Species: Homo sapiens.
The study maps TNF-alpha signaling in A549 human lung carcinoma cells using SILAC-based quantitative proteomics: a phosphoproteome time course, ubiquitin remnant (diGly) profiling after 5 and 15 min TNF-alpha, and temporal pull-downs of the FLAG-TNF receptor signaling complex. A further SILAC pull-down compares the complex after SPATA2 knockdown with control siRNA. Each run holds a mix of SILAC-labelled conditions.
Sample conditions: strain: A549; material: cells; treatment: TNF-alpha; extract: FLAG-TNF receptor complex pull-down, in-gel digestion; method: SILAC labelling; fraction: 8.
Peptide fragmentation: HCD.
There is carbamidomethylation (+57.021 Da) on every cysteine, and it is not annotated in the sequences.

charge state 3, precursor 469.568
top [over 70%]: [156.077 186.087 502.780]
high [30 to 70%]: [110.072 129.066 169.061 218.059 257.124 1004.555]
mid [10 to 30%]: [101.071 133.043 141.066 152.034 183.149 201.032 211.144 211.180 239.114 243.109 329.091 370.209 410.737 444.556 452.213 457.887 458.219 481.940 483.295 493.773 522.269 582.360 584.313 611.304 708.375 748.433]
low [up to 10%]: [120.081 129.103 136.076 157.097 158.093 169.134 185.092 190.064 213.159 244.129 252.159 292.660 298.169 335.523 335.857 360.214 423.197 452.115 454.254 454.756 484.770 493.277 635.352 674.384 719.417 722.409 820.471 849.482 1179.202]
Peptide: GQGCPSTHVLLTH (secure, 99%)
Modified residues: only the fixed ones
Calculated mass: 1405.6772 Da
Share of listed intensity explained: 71%
Protein: Tumor necrosis factor (TNF, P01375)
Taxon: Homo sapiens
Observed mass: 1405.682 Da
Annotation: 101.071 is Imm-Q, 110.072 is Imm-H, 129.066 is y2^2, 133.043 is Imm-C(cam), 156.077 is y1, 157.097 is internal PS-CO, 158.093 is a2, 169.061 is b2-NH3, 185.092 is internal PS, 186.087 is b2, 190.064 is internal GC-CO, 213.159 is internal VL, 218.059 is internal GC, 239.114 is y2-H2O, 243.109 is b3, 257.124 is y2, 360.214 is y6^2, 370.209 is y3, 410.737 is y7^2, 423.197 is internal PSTH, 454.254 is y8^2, 454.756 is y8^2 13C, 483.295 is y4, 493.773 is y9-H2O^2, 502.780 is y9^2, 522.269 is internal PSTHV, 582.360 is y5, 611.304 is y11^2, 635.352 is internal PSTHVL, 719.417 is y6, 820.471 is y7, 1004.555 is y9